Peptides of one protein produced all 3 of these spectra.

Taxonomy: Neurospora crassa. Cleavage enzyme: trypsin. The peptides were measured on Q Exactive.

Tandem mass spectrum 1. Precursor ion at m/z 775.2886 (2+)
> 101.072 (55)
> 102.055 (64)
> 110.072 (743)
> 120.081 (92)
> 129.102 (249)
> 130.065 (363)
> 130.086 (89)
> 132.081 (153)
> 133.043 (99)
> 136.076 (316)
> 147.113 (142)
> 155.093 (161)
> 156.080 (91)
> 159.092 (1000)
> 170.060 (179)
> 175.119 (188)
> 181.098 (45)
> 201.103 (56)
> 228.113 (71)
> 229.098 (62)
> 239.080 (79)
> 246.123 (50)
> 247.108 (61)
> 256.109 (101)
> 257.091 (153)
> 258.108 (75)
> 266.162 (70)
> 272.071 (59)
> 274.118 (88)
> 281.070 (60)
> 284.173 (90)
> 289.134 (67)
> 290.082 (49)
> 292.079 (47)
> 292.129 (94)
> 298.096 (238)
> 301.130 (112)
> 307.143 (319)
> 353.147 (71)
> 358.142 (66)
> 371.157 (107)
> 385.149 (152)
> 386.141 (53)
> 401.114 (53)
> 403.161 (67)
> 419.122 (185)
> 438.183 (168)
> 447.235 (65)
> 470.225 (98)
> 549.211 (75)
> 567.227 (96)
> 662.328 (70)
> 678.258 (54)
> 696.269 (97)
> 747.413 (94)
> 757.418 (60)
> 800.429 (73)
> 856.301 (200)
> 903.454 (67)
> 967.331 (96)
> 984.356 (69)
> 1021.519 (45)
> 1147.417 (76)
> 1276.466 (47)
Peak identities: 101.07 -> immonium Q, 102.06 -> immonium E, 129.10 -> y1-H2O, 130.09 -> y1-NH3, 133.04 -> immonium C(cam), 136.08 -> immonium Y, 147.11 -> y1, 159.09 -> immonium W, 246.12 -> a2, 256.11 -> b2-H2O, 274.12 -> b2, 289.13 -> y2-H2O, 307.14 -> y2, 385.15 -> b3-H2O, 401.11 -> C[Carbamidomethyl]EE-H2O internal, 403.16 -> b3, 419.12 -> C[Carbamidomethyl]EE internal, 438.18 -> y3, 549.21 -> y4-H2O, 567.23 -> y4, 678.26 -> y5-H2O, 696.27 -> y5, 856.30 -> y6, 967.33 -> y7-NH3, 984.36 -> y7, 1147.42 -> y8, 1276.47 -> y9
Candidates, best first:
- WSEYQC[Carbamidomethyl]EEMC[Carbamidomethyl]K | 99%

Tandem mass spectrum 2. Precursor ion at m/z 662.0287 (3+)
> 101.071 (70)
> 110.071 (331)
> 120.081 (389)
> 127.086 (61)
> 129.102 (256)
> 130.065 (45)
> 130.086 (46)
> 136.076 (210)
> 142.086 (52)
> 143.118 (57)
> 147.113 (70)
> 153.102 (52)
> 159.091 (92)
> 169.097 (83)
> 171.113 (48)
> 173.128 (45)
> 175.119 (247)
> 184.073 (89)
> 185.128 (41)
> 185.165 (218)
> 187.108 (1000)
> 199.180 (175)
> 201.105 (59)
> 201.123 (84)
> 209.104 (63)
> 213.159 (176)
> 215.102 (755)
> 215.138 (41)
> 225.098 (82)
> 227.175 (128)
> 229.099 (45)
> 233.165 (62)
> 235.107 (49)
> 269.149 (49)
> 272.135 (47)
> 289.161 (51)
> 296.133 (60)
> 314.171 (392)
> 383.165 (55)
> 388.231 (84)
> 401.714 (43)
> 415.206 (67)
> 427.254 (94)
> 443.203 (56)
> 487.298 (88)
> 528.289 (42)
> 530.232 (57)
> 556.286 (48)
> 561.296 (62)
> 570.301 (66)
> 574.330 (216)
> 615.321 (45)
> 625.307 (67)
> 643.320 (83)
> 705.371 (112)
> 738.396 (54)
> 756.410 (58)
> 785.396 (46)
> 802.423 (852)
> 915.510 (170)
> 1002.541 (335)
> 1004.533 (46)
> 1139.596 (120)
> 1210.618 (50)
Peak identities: 110.07 -> immonium H, 120.08 -> immonium F, 173.13 -> SL-CO internal, 175.12 -> y1, 185.17 -> VL-CO internal, 187.11 -> a2, 199.18 -> LL-CO internal, 201.11 -> PM-CO internal, 201.12 -> SL internal, 209.10 -> AH internal, 213.16 -> VL internal, 215.10 -> b2, 225.10 -> HS internal, 227.18 -> LL internal, 229.10 -> PM internal, 235.11 -> FS internal, 272.14 -> y2-NH3, 289.16 -> y2, 296.13 -> SAH internal, 314.17 -> b3, 383.17 -> SAHS internal, 388.23 -> y3, 401.71 -> y7²⁺, 427.25 -> b4, 443.20 -> FSAH internal, 487.30 -> y4, 561.30 -> y10-H2O²⁺, 570.30 -> y10²⁺, 574.33 -> y5, 705.37 -> y6, 785.40 -> y7-NH3, 802.42 -> y7, 915.51 -> y8, 1002.54 -> y9, 1139.60 -> y10
Candidates, best first:
- DVVLLFSAHSLPMSVVNR | 99%

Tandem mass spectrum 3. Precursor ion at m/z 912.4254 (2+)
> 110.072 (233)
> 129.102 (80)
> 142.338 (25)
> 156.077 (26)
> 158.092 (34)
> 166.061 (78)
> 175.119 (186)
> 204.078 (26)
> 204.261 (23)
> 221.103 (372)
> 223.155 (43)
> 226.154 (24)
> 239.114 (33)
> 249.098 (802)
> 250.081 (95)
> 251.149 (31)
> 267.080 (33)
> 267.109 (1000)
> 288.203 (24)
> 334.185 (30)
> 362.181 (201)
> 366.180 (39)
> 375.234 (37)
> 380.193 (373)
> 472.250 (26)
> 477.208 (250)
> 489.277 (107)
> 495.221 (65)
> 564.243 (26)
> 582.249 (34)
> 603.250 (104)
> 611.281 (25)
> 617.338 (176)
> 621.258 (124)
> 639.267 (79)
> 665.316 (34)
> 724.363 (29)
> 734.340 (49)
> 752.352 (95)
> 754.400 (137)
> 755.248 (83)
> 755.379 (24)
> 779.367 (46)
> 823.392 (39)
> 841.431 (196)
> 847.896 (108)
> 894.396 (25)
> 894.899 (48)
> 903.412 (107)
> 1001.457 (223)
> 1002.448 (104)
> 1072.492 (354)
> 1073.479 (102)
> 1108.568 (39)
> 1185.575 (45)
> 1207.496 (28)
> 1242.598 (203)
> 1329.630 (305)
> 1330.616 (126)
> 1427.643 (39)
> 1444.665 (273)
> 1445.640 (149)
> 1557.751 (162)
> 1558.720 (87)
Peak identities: 110.07 -> immonium H, 158.09 -> y1-NH3, 175.12 -> y1, 223.16 -> HL-CO internal, 239.11 -> a2, 249.10 -> b2-H2O, 251.15 -> HL internal, 267.11 -> b2, 288.20 -> y2, 362.18 -> b3-H2O, 375.23 -> y3, 380.19 -> b3, 472.25 -> y4-NH3, 477.21 -> b4-H2O, 489.28 -> y4, 495.22 -> b4, 564.24 -> b5-H2O, 582.25 -> b5, 611.28 -> a6, 617.34 -> y5, 621.26 -> b6-H2O, 639.27 -> b6, 665.32 -> y12²⁺, 724.36 -> a7, 734.34 -> b7-H2O, 752.35 -> b7, 754.40 -> y6, 779.37 -> y14²⁺, 823.39 -> b8, 841.43 -> y7, 847.90 -> y15²⁺, 903.41 -> precursor-H2O²⁺, 1001.46 -> y8, 1072.49 -> y9, 1185.58 -> y10, 1207.50 -> b11, 1242.60 -> y11, 1329.63 -> y12, 1427.64 -> y13-NH3, 1444.67 -> y13, 1557.75 -> y14
Candidates, best first:
- EHLDSGLAC[Carbamidomethyl]SHQNSLR | 99%

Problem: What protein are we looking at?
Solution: Ferrochelatase (NCU08291, Q7SA94).

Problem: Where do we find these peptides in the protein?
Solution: WSEYQCEEMCK (118-128), DVVLLFSAHSLPMSVVNR (252-269), EHLDSGLACSHQNSLR (381-396).

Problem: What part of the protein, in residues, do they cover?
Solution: Sequence coverage: 45/421 residues, 11%.